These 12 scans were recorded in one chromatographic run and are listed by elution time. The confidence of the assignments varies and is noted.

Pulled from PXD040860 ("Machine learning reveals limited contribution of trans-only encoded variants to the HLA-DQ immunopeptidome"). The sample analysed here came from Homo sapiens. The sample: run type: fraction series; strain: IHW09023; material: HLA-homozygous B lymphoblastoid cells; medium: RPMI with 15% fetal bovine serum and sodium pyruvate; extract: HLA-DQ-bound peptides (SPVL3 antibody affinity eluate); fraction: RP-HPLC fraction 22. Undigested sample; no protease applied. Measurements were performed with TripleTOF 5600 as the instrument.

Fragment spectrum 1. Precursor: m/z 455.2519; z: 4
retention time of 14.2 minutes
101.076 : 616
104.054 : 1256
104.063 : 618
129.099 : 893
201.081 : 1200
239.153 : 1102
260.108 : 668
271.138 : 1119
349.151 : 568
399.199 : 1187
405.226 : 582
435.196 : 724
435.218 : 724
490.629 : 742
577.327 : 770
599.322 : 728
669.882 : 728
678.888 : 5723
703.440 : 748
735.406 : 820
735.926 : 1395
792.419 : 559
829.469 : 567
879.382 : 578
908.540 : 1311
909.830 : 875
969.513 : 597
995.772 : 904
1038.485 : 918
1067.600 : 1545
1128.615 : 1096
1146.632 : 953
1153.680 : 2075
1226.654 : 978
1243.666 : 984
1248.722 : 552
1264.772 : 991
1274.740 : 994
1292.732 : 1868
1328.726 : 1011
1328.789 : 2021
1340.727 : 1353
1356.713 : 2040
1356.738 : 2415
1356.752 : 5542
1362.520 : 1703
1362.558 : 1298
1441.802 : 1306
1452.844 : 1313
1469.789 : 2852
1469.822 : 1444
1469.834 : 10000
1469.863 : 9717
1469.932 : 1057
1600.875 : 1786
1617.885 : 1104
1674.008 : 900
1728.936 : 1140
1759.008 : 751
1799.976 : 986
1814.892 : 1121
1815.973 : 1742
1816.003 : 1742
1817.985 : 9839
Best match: KPVSKMRM[Oxidation]ATPLLMQA
ID confidence: 0.45
Alternative assignments: KPVSKM[Oxidation]RMATPLLMQA (0.40)
Labelled peaks, assuming the first: y(3) = 349.151, b(10) = 1146.632, b(11) = 1243.666, b(12) = 1356.752, b(12)²⁺ = 678.888, b(13) = 1469.834, b(13)²⁺ = 735.406, b(13)³⁺ = 490.629, b(14) = 1600.875, b(15) = 1728.936, y(2)-NH3 = 201.081, b(10)-H2O = 1128.615, b(11)-NH3 = 1226.654, b(12)-H2O²⁺ = 669.882, b(13)-NH3 = 1452.844, b(14)-NH3²⁺ = 792.419, precursor = 1817.985, immonium M = 104.054

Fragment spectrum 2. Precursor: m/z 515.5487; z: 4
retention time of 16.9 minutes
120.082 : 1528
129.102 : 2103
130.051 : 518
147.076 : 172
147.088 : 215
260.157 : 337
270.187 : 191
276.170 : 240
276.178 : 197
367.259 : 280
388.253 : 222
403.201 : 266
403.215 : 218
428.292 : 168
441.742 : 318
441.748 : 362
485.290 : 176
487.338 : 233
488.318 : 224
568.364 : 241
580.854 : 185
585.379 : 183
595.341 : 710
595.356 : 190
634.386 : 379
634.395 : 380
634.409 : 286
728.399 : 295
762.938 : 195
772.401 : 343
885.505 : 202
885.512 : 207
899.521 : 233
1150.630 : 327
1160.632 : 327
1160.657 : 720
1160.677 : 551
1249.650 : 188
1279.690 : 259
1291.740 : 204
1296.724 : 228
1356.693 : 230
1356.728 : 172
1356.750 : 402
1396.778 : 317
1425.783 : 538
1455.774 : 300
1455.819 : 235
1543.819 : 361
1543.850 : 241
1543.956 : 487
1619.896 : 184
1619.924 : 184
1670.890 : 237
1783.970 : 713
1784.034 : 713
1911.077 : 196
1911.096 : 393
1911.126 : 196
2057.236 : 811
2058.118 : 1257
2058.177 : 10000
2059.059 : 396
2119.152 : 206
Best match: FKLSKVWRDQHFVKIQ
ID confidence: 0.99
Mass error: +6.3 ppm | Explained intensity: 25%
Labelled peaks: y(1) = 147.076, y(2) = 260.157, y(3) = 388.253, y(4) = 487.338, y(5) = 634.395, y(7) = 899.521, y(10) = 1356.728, y(11) = 1455.774, y(11)²⁺ = 728.399, y(13) = 1670.890, y(14) = 1783.970, y(14)³⁺ = 595.341, b(2) = 276.170, b(9) = 1160.657, b(9)²⁺ = 580.854, b(11) = 1425.783, y(1)-NH3 = 130.051, y(7)-NH3²⁺ = 441.748, LSKV internal = 428.292, FVKI internal = 488.318, immonium F = 120.082

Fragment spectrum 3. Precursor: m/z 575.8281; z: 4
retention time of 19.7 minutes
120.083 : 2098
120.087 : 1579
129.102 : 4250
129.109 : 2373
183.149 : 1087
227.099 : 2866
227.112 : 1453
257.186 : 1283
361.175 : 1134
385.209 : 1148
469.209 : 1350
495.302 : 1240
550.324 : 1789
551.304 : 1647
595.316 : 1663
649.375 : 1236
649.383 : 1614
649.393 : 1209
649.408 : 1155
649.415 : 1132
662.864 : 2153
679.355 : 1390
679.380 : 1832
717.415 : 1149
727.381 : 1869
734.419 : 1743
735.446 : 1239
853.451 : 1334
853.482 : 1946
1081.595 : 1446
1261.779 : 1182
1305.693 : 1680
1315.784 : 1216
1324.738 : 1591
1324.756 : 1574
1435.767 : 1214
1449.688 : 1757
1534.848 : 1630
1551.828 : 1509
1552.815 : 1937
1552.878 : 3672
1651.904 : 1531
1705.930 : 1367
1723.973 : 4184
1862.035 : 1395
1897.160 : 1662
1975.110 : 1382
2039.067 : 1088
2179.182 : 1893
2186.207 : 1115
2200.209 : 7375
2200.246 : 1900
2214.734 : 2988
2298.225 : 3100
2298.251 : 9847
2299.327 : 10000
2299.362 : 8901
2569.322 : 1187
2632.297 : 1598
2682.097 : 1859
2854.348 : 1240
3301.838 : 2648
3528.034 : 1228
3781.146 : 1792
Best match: VPELPLVVEDKVEGYKKTKE
ID confidence: 0.90
Mass error: +6.9 ppm | Explained intensity: 16%
Labelled peaks: y(7) = 853.482, y(9) = 1081.595, y(11) = 1324.738, y(11)²⁺ = 662.864, y(12)²⁺ = 727.381, y(13) = 1552.815, y(14) = 1651.904, y(14)³⁺ = 551.304, y(16) = 1862.035, y(17) = 1975.110, y(19)³⁺ = 734.419, b(6) = 649.393, y(12)-H2O = 1435.767, y(13)-H2O = 1534.848

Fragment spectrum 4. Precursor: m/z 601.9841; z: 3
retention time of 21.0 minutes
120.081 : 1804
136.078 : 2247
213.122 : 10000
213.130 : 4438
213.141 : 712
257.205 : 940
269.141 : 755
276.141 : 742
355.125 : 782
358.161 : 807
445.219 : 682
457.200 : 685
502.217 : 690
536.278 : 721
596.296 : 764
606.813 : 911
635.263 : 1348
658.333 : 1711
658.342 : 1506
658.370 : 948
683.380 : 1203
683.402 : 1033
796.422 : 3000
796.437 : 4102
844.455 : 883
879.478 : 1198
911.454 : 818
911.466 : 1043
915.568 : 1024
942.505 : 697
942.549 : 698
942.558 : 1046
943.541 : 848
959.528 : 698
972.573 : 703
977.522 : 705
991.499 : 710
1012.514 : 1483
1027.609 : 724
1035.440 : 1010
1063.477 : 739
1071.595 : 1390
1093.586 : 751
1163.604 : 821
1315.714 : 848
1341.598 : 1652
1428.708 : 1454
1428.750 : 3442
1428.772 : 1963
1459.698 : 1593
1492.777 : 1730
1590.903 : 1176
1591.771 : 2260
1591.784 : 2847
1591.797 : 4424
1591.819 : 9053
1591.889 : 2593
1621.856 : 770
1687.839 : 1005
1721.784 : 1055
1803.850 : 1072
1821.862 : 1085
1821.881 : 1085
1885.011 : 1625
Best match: VPRKSDLFQEDLYPP
ID confidence: 0.99
Mass error: +5.6 ppm | Explained intensity: 36%
Labelled peaks: y(2) = 213.122, b(6) = 683.380, b(8) = 943.541, b(9) = 1071.595, b(11)²⁺ = 658.333, b(12) = 1428.750, b(13) = 1591.819, b(13)²⁺ = 796.422, y(14)-NH3 = 1687.839, precursor-NH3³⁺ = 596.296, EDL internal = 358.161, immonium F = 120.081, immonium Y = 136.078

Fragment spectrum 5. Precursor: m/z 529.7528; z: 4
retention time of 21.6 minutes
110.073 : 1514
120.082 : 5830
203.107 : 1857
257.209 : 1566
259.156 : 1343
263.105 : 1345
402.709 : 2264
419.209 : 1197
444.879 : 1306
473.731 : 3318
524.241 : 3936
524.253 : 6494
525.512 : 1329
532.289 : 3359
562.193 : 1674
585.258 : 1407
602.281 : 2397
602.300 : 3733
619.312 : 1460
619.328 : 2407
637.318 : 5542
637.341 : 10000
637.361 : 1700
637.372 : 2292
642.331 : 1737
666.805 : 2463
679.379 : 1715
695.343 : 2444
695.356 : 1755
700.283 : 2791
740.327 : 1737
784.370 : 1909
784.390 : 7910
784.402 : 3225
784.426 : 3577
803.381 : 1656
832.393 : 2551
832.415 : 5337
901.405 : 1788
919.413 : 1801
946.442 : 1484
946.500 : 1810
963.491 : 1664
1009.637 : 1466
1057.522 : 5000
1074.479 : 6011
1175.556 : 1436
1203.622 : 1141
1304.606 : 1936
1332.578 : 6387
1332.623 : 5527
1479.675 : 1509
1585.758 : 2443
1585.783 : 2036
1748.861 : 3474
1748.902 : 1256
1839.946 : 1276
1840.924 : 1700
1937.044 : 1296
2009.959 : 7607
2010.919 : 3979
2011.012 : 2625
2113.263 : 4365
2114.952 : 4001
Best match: LDRYFHNQEEFLRFDS
ID confidence: 0.99
Mass error: +0.5 ppm | Explained intensity: 43%
Labelled peaks: y(4) = 524.241, y(5) = 637.341, y(6) = 784.402, b(5) = 695.356, b(6) = 832.415, b(7) = 946.442, b(7)²⁺ = 473.731, b(8) = 1074.479, b(9)²⁺ = 602.281, b(10) = 1332.578, b(10)²⁺ = 666.805, b(10)³⁺ = 444.879, b(11) = 1479.675, b(11)²⁺ = 740.327, b(13) = 1748.861, b(15) = 2010.919, y(5)-H2O = 619.312, b(8)-NH3 = 1057.522, a(10) = 1304.606, precursor-NH3⁴⁺ = 525.512, RFD internal = 419.209, LRFD internal = 532.289, immonium H = 110.073, immonium F = 120.082

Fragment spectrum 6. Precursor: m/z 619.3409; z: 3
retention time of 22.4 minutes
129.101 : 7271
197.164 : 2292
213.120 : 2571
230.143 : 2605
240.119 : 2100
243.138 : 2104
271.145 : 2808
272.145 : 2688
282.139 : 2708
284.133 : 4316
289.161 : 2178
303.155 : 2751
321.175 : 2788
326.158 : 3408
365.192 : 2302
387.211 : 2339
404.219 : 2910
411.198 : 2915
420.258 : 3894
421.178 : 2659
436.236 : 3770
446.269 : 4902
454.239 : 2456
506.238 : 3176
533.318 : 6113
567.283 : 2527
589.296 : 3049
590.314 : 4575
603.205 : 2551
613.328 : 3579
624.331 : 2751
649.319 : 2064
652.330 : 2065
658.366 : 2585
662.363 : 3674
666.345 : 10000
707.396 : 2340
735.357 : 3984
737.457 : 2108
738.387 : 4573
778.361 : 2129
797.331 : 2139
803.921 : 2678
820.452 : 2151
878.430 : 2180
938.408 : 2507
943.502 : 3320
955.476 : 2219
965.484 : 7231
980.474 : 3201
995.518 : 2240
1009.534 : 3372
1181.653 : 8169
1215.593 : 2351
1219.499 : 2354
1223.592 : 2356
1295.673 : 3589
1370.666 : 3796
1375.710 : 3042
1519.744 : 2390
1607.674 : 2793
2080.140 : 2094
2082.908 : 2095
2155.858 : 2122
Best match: [Gln->pyro-Glu]-QPTEKVLADTKELVSSK
ID confidence: 0.90
Mass error: +3.8 ppm | Explained intensity: 35%
Labelled peaks: y(3) = 321.175, y(4) = 420.258, y(5) = 533.318, y(6) = 662.363, y(8)²⁺ = 446.269, b(5) = 567.283, b(5)²⁺ = 284.133, b(6) = 666.345, b(9) = 965.484, y(1)-H2O = 129.101, y(3)-H2O = 303.155, y(7)-NH3²⁺ = 387.211, b(4)-H2O = 421.178, b(6)-NH3 = 649.319, b(11)-NH3²⁺ = 589.296, a(3) = 282.139, precursor-H2O³⁺ = 613.328

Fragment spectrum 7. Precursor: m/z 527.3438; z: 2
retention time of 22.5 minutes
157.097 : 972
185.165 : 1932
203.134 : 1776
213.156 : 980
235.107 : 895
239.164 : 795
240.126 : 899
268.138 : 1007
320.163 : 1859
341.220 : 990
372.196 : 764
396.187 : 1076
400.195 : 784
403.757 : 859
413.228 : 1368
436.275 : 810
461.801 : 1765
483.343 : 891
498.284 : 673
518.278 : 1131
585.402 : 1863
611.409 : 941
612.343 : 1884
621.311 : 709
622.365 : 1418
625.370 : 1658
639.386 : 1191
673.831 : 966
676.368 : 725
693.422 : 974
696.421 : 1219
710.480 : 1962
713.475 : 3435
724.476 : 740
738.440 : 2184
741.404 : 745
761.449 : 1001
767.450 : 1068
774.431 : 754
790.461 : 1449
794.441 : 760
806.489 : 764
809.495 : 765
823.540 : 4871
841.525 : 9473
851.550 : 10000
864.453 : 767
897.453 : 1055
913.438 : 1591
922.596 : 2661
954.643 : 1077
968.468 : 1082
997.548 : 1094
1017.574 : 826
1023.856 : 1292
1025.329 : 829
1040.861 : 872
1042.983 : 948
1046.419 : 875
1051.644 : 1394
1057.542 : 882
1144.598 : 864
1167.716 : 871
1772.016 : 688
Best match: VLQQRLIAL
ID confidence: 0.99
Mass error: +2.3 ppm | Explained intensity: 44%
Labelled peaks: y(2) = 203.134, y(5) = 585.402, y(6) = 713.475, y(7) = 841.525, y(8) = 954.643, b(2) = 213.156, b(3) = 341.220, b(5) = 625.370, b(6) = 738.440, b(7) = 851.550, b(8) = 922.596, b(8)²⁺ = 461.801, y(6)-NH3 = 696.421, a(2) = 185.165, QQR internal = 413.228

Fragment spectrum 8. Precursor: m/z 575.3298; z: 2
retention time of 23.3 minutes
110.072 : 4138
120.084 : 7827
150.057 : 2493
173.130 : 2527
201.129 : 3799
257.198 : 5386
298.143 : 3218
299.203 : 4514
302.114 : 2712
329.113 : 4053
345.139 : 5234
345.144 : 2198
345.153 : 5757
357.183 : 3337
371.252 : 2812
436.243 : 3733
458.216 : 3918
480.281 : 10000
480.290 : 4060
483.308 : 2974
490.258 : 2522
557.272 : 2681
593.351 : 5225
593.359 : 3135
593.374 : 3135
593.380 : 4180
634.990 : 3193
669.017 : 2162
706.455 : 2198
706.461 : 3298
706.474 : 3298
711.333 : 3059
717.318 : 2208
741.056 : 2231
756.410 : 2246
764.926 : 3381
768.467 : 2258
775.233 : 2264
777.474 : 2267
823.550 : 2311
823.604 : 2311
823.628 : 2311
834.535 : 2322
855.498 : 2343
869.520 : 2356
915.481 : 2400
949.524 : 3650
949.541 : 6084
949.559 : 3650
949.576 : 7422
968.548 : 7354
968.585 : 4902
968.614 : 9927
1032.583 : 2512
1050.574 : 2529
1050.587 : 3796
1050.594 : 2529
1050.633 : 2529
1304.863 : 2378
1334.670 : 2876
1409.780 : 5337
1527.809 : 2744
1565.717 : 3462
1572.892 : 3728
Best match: VTDGAILGKLY
ID confidence: 0.99
Mass error: +0.8 ppm | Explained intensity: 23%
Labelled peaks: y(4) = 480.281, y(5) = 593.359, y(6) = 706.455, y(7) = 777.474, y(8) = 834.535, y(9) = 949.541, y(10) = 1050.587, b(2) = 201.129, b(9) = 855.498, b(10) = 968.585, y(10)-H2O = 1032.583, b(3)-H2O = 298.143, a(2) = 173.130, TDGA internal = 345.144, DGAI internal = 357.183

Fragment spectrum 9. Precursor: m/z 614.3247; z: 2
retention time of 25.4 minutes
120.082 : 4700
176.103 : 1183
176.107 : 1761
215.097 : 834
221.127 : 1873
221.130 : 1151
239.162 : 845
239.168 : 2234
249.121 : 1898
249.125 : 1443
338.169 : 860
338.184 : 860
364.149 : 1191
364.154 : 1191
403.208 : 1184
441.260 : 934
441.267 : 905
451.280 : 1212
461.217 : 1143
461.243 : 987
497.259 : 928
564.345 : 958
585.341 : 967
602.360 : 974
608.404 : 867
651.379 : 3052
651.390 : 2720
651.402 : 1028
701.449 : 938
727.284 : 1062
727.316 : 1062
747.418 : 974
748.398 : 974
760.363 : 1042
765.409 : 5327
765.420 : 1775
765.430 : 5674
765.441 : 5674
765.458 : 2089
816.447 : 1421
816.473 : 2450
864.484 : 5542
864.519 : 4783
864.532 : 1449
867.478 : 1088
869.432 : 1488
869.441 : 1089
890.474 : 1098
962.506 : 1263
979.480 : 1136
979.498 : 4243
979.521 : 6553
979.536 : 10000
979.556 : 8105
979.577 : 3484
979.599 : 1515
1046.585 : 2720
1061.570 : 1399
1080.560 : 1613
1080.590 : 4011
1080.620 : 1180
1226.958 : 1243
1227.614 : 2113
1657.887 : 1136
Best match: FTDVNSILRY
ID confidence: 0.99
Mass error: +4.3 ppm | Explained intensity: 31%
Labelled peaks: y(2) = 338.184, y(3) = 451.280, y(4) = 564.345, y(5) = 651.379, y(6) = 765.430, y(7) = 864.484, y(8) = 979.521, y(9) = 1080.560, b(2) = 249.125, b(3) = 364.149, b(8) = 890.474, b(9) = 1046.585, y(6)-H2O = 747.418, y(6)-NH3 = 748.398, y(8)-NH3 = 962.506, b(7)-NH3 = 760.363, a(2) = 221.127, immonium F = 120.082

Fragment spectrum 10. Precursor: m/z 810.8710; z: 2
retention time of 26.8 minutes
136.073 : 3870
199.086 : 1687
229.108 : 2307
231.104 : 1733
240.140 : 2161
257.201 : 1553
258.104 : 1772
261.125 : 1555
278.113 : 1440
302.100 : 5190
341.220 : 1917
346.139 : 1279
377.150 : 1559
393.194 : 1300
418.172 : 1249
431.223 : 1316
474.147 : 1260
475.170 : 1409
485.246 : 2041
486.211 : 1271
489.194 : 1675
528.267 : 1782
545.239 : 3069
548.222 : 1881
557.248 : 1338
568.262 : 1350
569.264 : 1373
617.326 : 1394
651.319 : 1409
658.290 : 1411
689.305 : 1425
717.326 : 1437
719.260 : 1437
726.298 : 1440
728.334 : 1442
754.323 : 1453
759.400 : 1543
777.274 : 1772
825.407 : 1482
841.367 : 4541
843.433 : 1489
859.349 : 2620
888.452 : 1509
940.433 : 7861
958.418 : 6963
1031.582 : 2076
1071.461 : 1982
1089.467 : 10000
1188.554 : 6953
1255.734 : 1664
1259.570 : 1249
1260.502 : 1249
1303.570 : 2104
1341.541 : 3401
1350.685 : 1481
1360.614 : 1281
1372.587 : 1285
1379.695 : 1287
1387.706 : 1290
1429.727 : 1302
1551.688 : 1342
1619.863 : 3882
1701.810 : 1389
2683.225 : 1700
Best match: DPAHSYTSVMVDGEL
ID confidence: 0.90
Mass error: +8.5 ppm | Explained intensity: 43%
Labelled peaks: b(8) = 859.349, b(9) = 958.418, b(10) = 1089.467, b(10)²⁺ = 545.239, b(11) = 1188.554, b(12) = 1303.570, b(13) = 1360.614, b(7)-H2O = 754.323, b(8)-H2O = 841.367, b(9)-H2O = 940.433, b(10)-H2O = 1071.461, DGE internal = 302.100, MVD internal = 346.139, PAHS internal = 393.194, immonium Y = 136.073

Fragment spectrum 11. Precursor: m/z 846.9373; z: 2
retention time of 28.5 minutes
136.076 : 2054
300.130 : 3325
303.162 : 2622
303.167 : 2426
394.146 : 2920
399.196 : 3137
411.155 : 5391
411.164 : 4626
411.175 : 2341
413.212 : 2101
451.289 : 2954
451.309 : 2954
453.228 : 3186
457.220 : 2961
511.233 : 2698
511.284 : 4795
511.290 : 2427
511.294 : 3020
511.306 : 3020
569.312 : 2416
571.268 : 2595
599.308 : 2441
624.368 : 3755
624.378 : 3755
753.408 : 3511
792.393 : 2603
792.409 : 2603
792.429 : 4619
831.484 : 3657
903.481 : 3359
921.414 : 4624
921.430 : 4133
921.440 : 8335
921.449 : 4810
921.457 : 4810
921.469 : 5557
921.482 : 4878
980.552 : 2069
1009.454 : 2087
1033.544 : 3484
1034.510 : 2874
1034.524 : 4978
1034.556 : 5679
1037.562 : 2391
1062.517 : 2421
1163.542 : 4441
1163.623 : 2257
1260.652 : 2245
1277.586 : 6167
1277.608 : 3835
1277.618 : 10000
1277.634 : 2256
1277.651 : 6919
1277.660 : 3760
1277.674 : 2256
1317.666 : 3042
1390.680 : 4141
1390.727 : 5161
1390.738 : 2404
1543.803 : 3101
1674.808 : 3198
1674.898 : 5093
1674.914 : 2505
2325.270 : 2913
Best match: [Gln->pyro-Glu]-QGNQPKGVEIENLGNL
ID confidence: 0.90
Mass error: +7.2 ppm | Explained intensity: 16%
Labelled peaks: y(3) = 303.167, b(4) = 411.164, b(8) = 792.393, b(9) = 921.440, b(10) = 1034.524, b(11) = 1163.542, b(12) = 1277.608, b(13) = 1390.680, b(4)-NH3 = 394.146

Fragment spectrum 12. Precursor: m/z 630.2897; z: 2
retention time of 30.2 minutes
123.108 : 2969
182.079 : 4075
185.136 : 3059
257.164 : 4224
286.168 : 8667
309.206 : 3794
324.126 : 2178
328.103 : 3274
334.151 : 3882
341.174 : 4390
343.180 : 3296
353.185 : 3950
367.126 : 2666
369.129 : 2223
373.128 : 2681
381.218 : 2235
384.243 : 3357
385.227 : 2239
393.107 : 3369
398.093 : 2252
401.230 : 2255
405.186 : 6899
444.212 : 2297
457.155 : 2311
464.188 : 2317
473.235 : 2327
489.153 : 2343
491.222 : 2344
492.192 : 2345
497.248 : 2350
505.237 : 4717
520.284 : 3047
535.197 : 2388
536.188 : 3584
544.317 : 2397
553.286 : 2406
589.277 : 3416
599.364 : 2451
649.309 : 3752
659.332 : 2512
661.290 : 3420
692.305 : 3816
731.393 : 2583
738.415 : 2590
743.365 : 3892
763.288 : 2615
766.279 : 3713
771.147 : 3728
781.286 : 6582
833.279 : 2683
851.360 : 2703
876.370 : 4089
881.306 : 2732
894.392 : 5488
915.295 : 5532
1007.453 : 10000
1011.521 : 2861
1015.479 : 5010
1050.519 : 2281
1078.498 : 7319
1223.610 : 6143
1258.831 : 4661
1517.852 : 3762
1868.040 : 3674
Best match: not identified